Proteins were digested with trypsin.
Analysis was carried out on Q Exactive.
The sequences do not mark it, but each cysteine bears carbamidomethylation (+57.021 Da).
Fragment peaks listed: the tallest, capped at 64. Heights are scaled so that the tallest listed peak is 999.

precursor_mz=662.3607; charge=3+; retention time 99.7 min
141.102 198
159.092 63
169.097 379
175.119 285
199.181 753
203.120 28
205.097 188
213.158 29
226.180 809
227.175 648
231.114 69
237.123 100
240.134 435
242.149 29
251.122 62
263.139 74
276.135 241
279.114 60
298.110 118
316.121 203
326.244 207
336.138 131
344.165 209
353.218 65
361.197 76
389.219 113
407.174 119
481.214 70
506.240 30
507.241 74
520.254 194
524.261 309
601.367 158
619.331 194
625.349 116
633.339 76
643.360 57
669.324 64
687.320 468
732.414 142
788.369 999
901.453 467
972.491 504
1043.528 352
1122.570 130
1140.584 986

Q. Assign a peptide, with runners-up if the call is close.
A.
  IIVMFGALPAALTYYWR 99%

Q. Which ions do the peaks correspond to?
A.
175.119  y1
361.197  y2
524.261  y3
687.320  y4
344.165  y4 2+
788.369  y5
901.453  y6
972.491  y7
1043.528  y8
1140.584  y9
227.175  b2
326.244  b3
732.414  b7
1122.570  y9-H2O
643.360  b6-H2O
199.181  a2
141.102  internal-PA-CO
169.097  internal-PA
203.120  internal-VM-CO
205.097  internal-FG
213.158  internal-IV
231.114  internal-VM
240.134  internal-PAA
242.149  internal-GAL
251.122  internal-MF-CO
276.135  internal-FGA
279.114  internal-MF
336.138  internal-MFG
353.218  internal-ALPA
389.219  internal-FGAL
407.174  internal-MFGA
159.092  imm W

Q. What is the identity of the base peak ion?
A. m/z: 788.369 | Ion: y5 | Description: the last 5 residues (TYYWR), charge 1+

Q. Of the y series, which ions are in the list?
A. y1, y2, y3, y4, y5, y6, y7, y8 and y9.

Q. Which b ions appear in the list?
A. b2, b3 and b7.

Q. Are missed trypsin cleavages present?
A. Zero missed sites.